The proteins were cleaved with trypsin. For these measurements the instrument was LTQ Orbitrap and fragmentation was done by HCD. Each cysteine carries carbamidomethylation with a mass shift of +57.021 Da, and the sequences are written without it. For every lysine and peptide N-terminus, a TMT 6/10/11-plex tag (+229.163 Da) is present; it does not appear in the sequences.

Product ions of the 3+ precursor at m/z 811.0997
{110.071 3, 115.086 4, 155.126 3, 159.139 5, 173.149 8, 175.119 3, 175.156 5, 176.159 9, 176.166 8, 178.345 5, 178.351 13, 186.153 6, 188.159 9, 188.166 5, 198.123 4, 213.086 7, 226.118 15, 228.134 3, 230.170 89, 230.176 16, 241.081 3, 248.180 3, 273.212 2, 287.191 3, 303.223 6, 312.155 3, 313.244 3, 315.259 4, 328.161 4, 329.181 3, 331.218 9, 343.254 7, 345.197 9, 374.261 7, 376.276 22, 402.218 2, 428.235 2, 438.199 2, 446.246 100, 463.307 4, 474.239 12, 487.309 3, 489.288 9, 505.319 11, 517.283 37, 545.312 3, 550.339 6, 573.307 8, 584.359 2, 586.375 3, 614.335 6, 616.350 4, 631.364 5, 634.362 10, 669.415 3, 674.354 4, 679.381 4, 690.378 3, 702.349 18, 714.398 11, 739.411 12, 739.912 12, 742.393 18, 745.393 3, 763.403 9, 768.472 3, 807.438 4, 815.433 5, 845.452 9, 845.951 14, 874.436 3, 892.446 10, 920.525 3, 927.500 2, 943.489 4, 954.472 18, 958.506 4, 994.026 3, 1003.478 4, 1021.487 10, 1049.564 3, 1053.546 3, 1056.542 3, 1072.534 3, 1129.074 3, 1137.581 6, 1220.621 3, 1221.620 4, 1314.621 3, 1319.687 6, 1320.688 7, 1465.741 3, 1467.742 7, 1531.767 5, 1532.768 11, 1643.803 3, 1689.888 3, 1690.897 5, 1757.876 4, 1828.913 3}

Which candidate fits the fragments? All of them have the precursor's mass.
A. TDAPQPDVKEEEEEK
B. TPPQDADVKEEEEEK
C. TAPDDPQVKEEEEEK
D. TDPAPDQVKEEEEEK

Final answer: A, TDAPQPDVKEEEEEK.

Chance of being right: 99%
Fragment matches: 230.17: whole tag; 303.22: a1; 312.16: int. PDV; 331.22: b1; 376.28: y1; 428.24: b2-H2O; 438.20: int. PQPD; 446.25: b2; 487.31: y2-H2O; 489.29: a3; 505.32: y2; 517.28: b3; 586.38: int. VKE; 614.34: b4; 616.35: y3-H2O; 634.36: y3; 669.42: int. PDVK; 714.40: a5; 739.41: y8^2+; 739.91: y8^2+ iso1; 742.39: b5; 745.39: y4-H2O; 763.40: y4; 845.45: y10^2+; 845.95: y10^2+ iso1; 874.44: y5-H2O; 892.45: y5; 927.50: int. PDVKEE; 954.47: b7; 1003.48: y6-H2O; 1021.49: y6; 1053.55: b8; 1689.89: y10; 1690.90: y10 iso1